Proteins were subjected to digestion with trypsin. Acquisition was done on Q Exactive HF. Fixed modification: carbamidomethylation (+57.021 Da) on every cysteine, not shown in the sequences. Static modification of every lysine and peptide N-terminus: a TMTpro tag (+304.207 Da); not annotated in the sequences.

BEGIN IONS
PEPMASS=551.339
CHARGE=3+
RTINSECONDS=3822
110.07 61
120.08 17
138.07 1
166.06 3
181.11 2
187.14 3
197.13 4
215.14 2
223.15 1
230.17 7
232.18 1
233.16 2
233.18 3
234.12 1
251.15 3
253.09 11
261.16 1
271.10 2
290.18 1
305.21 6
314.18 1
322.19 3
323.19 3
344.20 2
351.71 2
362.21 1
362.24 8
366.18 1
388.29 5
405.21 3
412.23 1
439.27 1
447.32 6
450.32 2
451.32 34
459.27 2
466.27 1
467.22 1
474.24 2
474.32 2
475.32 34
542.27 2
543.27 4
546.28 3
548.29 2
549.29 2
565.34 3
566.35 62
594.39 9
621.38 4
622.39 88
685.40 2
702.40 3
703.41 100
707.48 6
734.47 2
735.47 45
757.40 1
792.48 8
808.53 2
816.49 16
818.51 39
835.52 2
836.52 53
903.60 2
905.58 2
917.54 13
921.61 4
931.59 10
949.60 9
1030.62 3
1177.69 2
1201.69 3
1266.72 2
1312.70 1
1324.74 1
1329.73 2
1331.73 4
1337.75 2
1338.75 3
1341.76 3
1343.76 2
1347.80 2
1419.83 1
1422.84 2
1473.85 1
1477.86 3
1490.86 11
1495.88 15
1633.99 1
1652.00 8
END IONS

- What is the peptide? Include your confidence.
  1. GLFITIHDK (confidence 99%)

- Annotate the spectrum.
    451.32 y1
  566.35 y2
  703.41 y3
  816.49 y4
  917.54 y5
  459.27 y5²⁺
  1030.62 y6
  1177.69 y7
  362.24 b1
  475.32 b2
  622.39 b3
  735.47 b4
  836.52 b5
  949.60 b6
  1201.69 b8
  685.40 y3-H2O
  818.51 b5-H2O
  931.59 b6-H2O
  447.32 a2
  594.39 a3
  707.48 a4
  808.53 a5
  921.61 a6
  1652.00 parent
  187.14 int(IT-CO)
  197.13 int(IT-H2O)
  215.14 int(IT)
  223.15 int(IH-CO)
  233.16 int(LF-CO)
  251.15 int(IH)
  253.09 int(HD)
  261.16 int(LF)
  344.20 int(FIT-H2O)
  362.21 int(FIT)
  366.18 int(IHD)
  467.22 int(TIHD)
  110.07 immonium H
  120.08 immonium F
  305.21 tag ion

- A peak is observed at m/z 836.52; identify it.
  m/z 836.52 corresponds to b5, i.e. the first 5 residues (GLFIT), charge 1+.